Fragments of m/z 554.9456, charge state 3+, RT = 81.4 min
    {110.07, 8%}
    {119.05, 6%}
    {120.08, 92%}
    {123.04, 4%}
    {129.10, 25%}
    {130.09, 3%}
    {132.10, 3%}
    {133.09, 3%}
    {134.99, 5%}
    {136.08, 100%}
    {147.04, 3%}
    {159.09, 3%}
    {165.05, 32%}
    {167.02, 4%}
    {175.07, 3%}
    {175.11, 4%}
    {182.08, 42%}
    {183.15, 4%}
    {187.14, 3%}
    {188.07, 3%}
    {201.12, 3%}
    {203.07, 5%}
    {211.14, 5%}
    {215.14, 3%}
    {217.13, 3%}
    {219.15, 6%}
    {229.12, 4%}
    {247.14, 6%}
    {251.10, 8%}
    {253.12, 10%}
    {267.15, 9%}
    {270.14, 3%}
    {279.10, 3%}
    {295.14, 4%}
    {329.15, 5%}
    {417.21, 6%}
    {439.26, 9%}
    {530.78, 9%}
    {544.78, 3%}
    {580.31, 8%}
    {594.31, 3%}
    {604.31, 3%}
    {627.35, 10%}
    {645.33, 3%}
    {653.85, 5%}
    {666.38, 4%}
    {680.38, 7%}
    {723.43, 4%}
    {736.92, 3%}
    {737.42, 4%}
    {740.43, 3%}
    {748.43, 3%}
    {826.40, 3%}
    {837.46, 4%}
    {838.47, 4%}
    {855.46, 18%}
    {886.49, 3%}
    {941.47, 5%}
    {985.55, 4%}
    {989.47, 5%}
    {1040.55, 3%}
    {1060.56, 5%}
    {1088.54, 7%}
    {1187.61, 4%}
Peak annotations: 182.08 is y1; 329.15 is y2; 203.07 is b2; 941.47 is b8; 1040.55 is b9; 1187.61 is b10; 594.31 is b10++; 175.07 is a2; 219.15 is int. VF-CO; 247.14 is int. VF; 251.10 is int. DY-CO; 267.15 is int. FF-CO; 279.10 is int. DY; 295.14 is int. FF; 120.08 is F immonium; 136.08 is Y immonium
Rank 1: SDYKGKYVVFFFY
Estimated confidence: 99%
Competing matches: nothing close
Modified residues: none
Formula: C85H111N15O20
Precursor mass error: +1.2 ppm
Backbone bonds with an ion: 6 of 12
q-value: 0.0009
Protein match: Peroxiredoxin-1 (PRDX1, Q06830)
Protein's organism: Homo sapiens
Neutral mass: 1661.815 Da
Likely co-fragmented peptide: FPATPLLDYA (2+), giving 253.12 is y2; 417.21 is b4; 627.35 is b6; 740.43 is b7; 855.46 is b8

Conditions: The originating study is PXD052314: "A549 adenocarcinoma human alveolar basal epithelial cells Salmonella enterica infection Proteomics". The study covers Escherichia coli and Homo sapiens. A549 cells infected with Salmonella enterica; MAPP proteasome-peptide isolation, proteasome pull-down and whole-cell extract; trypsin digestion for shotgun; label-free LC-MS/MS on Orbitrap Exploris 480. Protease treatment was omitted before the peptides were measured. The fragmentation method was HCD, and the measurements were made on Orbitrap Exploris 480.